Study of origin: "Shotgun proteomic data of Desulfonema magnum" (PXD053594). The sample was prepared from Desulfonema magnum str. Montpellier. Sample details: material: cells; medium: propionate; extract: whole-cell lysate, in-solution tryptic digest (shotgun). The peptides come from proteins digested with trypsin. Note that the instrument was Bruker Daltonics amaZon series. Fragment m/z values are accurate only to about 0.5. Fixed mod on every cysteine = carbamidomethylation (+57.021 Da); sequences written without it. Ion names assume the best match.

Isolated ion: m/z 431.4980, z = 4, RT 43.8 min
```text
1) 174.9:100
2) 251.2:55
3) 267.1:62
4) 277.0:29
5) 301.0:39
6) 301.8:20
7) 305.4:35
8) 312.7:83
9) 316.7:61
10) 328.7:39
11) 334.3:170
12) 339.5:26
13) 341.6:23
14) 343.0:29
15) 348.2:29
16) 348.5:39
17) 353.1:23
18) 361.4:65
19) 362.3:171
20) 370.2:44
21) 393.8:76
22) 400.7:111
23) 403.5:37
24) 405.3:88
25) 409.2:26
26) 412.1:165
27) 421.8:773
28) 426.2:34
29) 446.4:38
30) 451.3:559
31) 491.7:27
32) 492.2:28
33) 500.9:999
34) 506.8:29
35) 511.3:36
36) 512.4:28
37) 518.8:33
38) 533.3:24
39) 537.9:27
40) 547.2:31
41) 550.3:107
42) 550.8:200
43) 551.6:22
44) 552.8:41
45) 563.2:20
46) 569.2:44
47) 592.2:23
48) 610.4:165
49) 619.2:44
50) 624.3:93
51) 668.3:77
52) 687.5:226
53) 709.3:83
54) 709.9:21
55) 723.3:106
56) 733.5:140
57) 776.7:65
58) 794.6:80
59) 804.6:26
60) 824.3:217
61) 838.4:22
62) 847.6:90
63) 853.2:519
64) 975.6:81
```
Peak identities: {"174.9": "y1", "687.5": "y6", "400.7": "y7^2+", "451.3": "y8^2+", "500.9": "y9^2+", "334.3": "y9^3+", "550.8": "y10^2+", "624.3": "b6", "312.7": "b6^2+", "723.3": "b7", "362.3": "b7^2+", "412.1": "b8^2+", "518.8": "b10^2+", "348.2": "b3-17"}
Likeliest peptide: INHSTAVVTLGETKPR
Confidence: 99%
Elemental formula: C74H127N23O24
Theoretical neutral mass: 1721.9424 Da
Mass error: +11.9 ppm
Backbone bonds with an ion: 6 of 15
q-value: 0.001
Source protein: Indolepyruvate oxidoreductase subunit IorA (iorA2, A0A975BQ53)
Organism: Desulfonema magnum
Order not fixed by the main ion series: I1-A6, G11-P15